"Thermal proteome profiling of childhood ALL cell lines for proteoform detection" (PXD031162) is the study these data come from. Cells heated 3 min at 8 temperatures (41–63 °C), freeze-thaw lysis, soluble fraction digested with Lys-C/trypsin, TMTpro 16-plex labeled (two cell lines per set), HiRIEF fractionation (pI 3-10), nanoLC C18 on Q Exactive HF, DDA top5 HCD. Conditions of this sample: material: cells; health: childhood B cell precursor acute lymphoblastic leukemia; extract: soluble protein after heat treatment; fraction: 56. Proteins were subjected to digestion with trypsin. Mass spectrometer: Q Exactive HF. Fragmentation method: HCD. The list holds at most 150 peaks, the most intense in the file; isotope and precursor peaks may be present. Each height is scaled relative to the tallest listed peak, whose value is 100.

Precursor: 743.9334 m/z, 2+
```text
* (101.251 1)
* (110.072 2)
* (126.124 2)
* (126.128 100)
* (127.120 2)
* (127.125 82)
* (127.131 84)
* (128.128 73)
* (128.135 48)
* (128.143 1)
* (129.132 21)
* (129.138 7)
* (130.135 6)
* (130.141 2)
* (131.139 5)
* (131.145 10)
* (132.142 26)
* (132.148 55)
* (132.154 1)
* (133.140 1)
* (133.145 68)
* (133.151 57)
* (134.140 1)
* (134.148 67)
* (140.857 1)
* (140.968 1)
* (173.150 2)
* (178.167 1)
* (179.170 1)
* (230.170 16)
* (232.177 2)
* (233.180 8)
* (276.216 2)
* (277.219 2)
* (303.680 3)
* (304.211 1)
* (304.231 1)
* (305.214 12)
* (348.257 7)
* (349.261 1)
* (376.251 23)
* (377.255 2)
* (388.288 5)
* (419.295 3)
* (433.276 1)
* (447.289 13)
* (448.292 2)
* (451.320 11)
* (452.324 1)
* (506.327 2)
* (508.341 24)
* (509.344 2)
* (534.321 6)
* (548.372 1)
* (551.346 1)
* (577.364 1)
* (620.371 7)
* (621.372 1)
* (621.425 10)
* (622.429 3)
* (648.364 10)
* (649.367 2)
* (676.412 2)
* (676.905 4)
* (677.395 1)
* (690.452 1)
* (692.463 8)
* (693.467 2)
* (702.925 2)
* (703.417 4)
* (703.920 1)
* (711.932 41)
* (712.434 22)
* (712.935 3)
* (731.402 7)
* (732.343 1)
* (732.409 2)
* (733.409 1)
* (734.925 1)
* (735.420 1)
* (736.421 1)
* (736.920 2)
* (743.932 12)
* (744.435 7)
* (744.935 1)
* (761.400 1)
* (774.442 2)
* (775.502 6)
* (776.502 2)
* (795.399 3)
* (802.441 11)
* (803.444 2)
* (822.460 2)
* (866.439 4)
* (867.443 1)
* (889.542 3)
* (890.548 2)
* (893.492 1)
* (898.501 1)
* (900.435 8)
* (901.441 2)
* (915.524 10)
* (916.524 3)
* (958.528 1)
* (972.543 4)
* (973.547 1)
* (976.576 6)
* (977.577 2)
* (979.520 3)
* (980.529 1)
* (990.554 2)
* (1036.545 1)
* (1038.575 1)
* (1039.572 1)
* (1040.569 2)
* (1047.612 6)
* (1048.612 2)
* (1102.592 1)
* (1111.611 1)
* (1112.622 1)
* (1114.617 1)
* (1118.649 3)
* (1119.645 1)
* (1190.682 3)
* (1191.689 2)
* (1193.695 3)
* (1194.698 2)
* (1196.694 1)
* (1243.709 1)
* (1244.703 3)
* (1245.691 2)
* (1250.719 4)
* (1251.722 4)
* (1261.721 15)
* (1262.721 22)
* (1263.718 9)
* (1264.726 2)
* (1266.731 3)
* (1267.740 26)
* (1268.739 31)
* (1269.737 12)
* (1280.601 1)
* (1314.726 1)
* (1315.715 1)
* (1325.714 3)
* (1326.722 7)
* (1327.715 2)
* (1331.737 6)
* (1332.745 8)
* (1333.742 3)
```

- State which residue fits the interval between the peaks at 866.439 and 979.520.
  The observed gap, 113.081, agrees with the residue mass of leucine or isoleucine (L/I), 113.084.

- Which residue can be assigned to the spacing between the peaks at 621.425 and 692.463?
  A residue mass of 71.037, that of alanine (A), matches the observed gap of 71.038.

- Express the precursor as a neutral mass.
  With 1.00728 as the proton mass, (m/z − 1.00728) × 2 = 1485.852 Da.

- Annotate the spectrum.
  y1 +K(tmtpro) = 451.320, y2 +G = 508.341, y3 +L = 621.425, y4 +A = 692.463, y7 +SNM(ox) = 1040.569, y8 +A = 1111.611, b1 +(tmtpro)-A = 376.251, b2 +A = 447.289, b3 +S = 534.321, b4 +N = 648.364, b5 +M(ox) = 795.399, b6 +A = 866.439, b7 +L = 979.520, b8 +G = 1036.545, y5-CH4SO = 775.502, y6-CH4SO = 889.542, y7-CH4SO = 976.576, y8-CH4SO = 1047.612, b5-CH4SO = 731.402, b6-CH4SO = 802.441, b7-CH4SO = 915.524, b8-CH4SO = 972.543, a1 = 348.257, a2 = 419.295, a3 = 506.327, a4 = 620.371, precursor-CH4SO^2 = 711.932, precursor-H2O^2 = 734.925, precursor^2 = 743.932, whole tag = 305.214, reporter = 126.124, reporter = 126.128, reporter = 127.120, reporter = 127.125, reporter = 127.131, reporter = 128.128, reporter = 128.135, reporter = 128.143, reporter = 129.132, reporter = 129.138, reporter = 130.135, reporter = 130.141, reporter = 131.139, reporter = 131.145, reporter = 132.142, reporter = 132.148, reporter = 132.154, reporter = 133.140, reporter = 133.145, reporter = 133.151, reporter = 134.140, reporter = 134.148, a1 isotope = 349.261, b1 isotope = 377.255, b2 isotope = 448.292, y1 isotope = 452.324, y2 isotope = 509.344, a4 isotope = 621.372, y3 isotope = 622.429, b4 isotope = 649.367, y4 isotope = 693.467, precursor-CH4SO^2 isotope = 712.434, precursor-CH4SO^2 2nd isotope = 712.935, b5-CH4SO isotope = 732.409, b5-CH4SO 2nd isotope = 733.409, precursor-H2O^2 isotope = 735.420, precursor^2 isotope = 744.435, precursor^2 2nd isotope = 744.935, y5-CH4SO isotope = 776.502, b6-CH4SO isotope = 803.444, b6 isotope = 867.443, y6-CH4SO isotope = 890.548, b7-CH4SO isotope = 916.524, b8-CH4SO isotope = 973.547, y7-CH4SO isotope = 977.577, b7 isotope = 980.529, y8-CH4SO isotope = 1048.612, y8 isotope = 1112.622

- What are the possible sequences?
  (tmtpro)-AASNM(ox)ALGK(tmtpro)
Est. probability: 99%

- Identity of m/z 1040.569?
  That's y7 at m/z 1040.569, in other words the last 7 residues (SNMALGK), charge 1+.

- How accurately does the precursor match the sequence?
  The calculated m/z is 743.9308, so the error is +3.5 ppm.